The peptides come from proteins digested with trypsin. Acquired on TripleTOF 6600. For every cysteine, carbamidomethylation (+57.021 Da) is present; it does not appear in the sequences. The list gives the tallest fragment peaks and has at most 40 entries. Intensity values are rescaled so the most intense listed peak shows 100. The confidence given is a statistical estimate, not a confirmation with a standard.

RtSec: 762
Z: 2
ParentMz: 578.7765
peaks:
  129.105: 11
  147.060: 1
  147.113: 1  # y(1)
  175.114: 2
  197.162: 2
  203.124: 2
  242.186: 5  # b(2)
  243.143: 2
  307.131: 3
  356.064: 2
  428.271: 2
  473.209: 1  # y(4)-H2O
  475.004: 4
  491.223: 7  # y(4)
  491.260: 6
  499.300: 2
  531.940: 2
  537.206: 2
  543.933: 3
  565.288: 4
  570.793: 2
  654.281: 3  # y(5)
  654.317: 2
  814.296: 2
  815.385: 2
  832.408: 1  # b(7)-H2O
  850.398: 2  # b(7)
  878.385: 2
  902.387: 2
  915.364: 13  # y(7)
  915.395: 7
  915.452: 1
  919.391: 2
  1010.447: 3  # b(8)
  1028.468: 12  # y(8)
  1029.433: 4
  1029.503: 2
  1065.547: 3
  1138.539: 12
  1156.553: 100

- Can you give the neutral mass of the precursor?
  The m/z less the proton mass (1.00728), all multiplied by 2, is 1155.538 Da.

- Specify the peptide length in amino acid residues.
  It contains 9 residues.

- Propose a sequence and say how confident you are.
  KLTCYPSCK
Match probability: 0.99